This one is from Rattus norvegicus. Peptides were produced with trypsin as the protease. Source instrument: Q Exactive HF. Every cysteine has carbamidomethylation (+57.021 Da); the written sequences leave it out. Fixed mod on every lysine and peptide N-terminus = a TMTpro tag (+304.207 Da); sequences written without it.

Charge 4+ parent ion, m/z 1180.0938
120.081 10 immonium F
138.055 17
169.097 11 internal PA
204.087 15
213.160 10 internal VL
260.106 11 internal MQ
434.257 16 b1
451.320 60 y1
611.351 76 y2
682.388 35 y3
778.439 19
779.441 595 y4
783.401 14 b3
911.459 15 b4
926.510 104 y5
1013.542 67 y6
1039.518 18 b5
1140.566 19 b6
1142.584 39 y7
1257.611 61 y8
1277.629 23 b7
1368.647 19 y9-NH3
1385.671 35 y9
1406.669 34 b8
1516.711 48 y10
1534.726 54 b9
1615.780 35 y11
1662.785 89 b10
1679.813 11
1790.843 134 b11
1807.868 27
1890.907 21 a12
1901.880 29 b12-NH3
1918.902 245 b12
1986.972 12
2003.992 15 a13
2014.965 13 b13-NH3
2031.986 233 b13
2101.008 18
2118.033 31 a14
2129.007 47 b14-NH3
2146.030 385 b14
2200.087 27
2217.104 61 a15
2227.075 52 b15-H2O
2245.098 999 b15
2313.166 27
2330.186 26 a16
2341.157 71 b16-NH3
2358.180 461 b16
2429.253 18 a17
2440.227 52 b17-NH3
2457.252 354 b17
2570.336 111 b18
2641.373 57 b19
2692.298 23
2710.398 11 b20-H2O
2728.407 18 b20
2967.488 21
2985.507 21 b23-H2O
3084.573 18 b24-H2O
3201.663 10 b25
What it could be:
1. EWYQQTHEQQQQLNVLVLASSSTVVMQDESFPACK, 99%
Modified residues: only the fixed ones
Chemical formula: C194[13C]14H324N50[15N]4O66S2
Error: +0.2 ppm
Explained intensity: 96%
Bond coverage: 30 of 34
Observed mass: 4716.346 Da
Stretches of unproven order: W2-Y3, S21-V24